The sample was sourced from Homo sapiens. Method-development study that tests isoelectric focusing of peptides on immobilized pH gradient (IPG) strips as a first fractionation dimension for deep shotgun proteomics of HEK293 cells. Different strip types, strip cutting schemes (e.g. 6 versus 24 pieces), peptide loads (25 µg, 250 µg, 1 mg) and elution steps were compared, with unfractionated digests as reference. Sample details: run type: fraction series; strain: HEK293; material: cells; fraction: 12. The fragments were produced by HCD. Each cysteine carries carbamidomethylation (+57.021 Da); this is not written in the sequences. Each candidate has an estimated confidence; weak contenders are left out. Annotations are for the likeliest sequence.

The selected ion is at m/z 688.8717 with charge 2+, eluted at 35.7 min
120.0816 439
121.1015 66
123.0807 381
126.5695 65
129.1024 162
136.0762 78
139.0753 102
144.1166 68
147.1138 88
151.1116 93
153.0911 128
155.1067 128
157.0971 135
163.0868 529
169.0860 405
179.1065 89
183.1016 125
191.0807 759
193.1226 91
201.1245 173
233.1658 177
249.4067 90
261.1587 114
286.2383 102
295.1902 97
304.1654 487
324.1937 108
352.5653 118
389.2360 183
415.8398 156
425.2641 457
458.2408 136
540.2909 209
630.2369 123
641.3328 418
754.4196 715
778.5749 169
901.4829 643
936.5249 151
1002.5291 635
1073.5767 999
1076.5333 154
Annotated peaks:
425.26 → y3 +HIR
540.29 → y4 +D
641.33 → y5 +T
754.42 → y6 +I
901.48 → y7 +F
1002.53 → y8 +T
1073.58 → y9 +A
191.08 → b1 +[+43.0058]-F
304.17 → b2 +I
458.24 → b4-H2O
163.09 → a1
233.17 → internal-FI-CO
261.16 → internal-FI
120.08 → imm F
First choice: [+43.0058]-FIATFITDHIR - very strong, 99%
Calculated mass: 1375.7248 Da
Error: +2.9 ppm
Cleavages seen: 8 of 10
Organism: Homo sapiens